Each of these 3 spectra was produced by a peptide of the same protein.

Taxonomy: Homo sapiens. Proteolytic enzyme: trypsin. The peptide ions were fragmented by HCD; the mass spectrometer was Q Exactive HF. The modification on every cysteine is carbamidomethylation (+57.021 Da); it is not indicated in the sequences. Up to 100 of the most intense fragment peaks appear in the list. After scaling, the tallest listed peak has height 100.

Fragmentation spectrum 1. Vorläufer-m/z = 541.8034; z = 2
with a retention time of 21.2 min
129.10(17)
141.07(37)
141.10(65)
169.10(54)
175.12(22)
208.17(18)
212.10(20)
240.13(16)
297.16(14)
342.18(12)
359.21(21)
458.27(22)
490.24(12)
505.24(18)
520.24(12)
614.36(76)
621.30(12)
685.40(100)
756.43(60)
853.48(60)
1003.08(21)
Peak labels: b_2-H2O+ = 141.07, int. AP-CO = 141.10, int. AP = 169.10, y_1+ = 175.12, b_3-H2O+ = 212.10, int. APA = 240.13, int. PAAG = 297.16, y_3-NH3+ = 342.18, y_3+ = 359.21, y_4+ = 458.27, y_6+ = 614.36, y_7+ = 685.40, y_8+ = 756.43, y_9+ = 853.48
Best hit: GTAPAAGVVPSR (99%)

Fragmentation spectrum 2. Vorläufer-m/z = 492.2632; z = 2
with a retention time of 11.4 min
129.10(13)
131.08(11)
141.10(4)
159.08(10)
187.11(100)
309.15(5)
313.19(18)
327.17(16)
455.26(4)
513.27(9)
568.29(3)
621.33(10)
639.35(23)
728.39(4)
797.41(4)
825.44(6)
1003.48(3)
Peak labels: a_2+ = 131.08, b_2+ = 159.08, y_2+ = 187.11, int. PSK = 313.19, y_4-H2O+ = 327.17, y_6+ = 513.27, b_7-H2O+ = 621.33, b_7+ = 639.35, y_8+ = 728.39, b_9+ = 797.41, y_9+ = 825.44
Best hit: ASPSKPASAPA (99%)

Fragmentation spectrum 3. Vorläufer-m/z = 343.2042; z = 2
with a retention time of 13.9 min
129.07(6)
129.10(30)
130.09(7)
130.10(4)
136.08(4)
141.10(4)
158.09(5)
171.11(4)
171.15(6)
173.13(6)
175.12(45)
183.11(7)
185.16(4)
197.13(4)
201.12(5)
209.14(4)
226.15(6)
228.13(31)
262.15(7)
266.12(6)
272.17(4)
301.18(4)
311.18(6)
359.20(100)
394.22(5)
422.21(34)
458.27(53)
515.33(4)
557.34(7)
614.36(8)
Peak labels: b_2+ = 129.07, y_1-NH3+ = 158.09, y_1+ = 175.12, int. VP = 197.13, b_3+ = 228.13, y_2+ = 262.15, y_3+ = 359.20, y_4+ = 458.27, y_5+ = 557.34, y_6+ = 614.36
Best hit: AGVVPSR (99%)

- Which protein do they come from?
  Microtubule-associated protein 4 (MAP4, P27816).

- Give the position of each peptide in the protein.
  ASPSKPASAPA (786-796), GTAPAAGVVPSR (877-888), AGVVPSR (882-888).

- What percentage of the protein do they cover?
  In residues: 23 of 1152, or 2%.